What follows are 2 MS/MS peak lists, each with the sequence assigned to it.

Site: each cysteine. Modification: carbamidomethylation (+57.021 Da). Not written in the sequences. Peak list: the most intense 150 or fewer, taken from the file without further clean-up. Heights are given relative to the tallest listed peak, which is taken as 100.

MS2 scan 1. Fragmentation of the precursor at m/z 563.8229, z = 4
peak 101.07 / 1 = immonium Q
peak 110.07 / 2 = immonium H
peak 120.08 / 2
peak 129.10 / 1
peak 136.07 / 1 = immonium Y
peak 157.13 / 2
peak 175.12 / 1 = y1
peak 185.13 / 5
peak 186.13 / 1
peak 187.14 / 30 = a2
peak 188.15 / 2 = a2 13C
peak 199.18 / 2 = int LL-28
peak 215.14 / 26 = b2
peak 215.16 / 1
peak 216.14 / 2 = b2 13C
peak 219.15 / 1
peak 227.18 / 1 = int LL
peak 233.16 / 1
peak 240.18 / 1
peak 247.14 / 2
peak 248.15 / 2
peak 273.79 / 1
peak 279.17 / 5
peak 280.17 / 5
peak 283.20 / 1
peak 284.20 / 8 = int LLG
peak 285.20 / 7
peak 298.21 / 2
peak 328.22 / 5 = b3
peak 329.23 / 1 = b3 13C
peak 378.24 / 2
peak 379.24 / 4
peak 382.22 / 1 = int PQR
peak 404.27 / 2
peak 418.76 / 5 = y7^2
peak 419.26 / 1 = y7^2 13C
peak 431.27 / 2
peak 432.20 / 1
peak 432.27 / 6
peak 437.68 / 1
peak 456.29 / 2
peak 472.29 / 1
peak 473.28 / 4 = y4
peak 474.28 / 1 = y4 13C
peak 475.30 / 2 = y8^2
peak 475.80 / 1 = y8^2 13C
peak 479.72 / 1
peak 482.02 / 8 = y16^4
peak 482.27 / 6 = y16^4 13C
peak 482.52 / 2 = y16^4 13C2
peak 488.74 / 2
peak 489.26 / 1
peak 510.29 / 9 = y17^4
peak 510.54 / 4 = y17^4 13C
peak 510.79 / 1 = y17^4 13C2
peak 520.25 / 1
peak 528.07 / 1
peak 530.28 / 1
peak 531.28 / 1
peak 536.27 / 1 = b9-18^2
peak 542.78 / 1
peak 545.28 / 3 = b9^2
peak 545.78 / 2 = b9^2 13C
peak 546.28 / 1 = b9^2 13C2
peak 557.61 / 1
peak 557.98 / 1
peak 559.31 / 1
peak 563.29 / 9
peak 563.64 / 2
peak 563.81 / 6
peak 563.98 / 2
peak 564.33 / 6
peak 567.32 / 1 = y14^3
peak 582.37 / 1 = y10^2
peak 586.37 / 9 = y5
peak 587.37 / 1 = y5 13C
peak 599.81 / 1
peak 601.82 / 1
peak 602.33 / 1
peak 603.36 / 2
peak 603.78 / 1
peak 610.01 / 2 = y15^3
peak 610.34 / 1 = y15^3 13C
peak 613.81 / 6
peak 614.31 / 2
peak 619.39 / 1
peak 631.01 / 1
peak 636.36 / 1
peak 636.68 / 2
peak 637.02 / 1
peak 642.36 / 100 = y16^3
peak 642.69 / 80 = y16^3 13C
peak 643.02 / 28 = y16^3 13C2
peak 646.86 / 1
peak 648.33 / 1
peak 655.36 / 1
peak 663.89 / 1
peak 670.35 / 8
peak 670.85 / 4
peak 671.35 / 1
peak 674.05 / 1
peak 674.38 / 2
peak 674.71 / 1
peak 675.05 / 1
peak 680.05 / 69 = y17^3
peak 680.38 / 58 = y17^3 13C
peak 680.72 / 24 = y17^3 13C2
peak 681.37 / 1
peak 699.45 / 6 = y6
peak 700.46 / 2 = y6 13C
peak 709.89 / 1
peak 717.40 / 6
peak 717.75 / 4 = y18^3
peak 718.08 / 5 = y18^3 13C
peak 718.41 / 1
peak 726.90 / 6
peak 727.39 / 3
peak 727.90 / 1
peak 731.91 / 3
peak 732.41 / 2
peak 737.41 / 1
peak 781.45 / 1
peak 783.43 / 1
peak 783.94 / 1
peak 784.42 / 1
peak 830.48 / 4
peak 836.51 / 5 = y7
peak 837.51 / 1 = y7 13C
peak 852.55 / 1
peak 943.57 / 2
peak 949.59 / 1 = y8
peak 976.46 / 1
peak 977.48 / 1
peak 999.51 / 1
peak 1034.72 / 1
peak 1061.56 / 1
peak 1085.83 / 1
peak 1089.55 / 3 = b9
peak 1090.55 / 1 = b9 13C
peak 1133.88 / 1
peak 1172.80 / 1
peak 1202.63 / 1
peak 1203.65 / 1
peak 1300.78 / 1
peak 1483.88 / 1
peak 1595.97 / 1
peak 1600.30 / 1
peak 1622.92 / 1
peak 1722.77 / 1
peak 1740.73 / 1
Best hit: TLLPQRCGYTILHLLGQLR (prob. 0.99)
PTMs: only the fixed ones | Precursor error: +0.1 ppm | Neutral mass: 2251.262 Da

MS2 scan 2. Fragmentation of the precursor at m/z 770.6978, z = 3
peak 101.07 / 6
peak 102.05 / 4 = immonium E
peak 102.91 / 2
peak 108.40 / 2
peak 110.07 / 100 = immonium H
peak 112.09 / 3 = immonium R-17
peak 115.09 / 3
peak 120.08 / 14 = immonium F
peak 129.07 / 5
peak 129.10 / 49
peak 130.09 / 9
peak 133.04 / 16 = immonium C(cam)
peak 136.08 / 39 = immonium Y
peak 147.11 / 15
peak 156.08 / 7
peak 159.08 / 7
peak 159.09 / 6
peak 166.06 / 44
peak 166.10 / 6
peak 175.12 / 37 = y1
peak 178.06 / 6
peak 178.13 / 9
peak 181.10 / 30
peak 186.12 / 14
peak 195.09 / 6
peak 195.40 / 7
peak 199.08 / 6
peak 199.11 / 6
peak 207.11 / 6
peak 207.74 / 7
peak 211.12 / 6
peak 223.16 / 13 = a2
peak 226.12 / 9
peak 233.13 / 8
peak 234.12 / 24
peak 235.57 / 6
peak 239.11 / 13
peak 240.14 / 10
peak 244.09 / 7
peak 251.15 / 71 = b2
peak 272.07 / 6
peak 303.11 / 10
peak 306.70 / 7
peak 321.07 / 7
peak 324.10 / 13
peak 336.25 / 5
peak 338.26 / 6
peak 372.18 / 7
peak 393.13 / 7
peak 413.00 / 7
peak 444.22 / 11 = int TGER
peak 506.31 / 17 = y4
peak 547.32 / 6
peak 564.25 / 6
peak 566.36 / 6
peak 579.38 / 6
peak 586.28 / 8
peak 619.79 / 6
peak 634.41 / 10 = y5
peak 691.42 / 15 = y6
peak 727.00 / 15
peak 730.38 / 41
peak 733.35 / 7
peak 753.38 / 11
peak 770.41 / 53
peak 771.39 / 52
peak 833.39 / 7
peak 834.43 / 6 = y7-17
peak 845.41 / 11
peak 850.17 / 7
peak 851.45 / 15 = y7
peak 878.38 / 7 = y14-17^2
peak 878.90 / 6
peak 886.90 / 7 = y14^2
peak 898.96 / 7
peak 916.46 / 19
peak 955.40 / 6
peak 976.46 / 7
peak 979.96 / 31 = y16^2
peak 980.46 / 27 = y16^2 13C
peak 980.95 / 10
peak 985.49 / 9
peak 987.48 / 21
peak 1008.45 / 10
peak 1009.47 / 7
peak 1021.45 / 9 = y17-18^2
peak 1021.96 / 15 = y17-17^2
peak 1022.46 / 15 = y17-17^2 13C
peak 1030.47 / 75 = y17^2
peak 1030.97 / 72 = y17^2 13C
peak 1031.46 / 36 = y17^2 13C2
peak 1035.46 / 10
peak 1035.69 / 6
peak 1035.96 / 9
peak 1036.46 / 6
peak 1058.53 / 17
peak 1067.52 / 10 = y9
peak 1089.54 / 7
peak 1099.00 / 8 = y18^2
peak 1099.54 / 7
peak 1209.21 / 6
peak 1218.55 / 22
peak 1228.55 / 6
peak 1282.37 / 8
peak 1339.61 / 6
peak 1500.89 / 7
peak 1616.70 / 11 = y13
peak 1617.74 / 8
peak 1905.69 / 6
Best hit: IHTGERPYECSECGKAFLR (prob. 0.99)
PTMs: only the fixed ones | Precursor error: +1.5 ppm | Neutral mass: 2309.072 Da

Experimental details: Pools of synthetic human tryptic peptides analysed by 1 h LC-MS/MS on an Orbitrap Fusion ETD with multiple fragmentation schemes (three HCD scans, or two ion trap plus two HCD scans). Recorded for this sample: run type: standard. Tandem mass spectra were obtained by HCD. These are synthetic peptides, not a digest.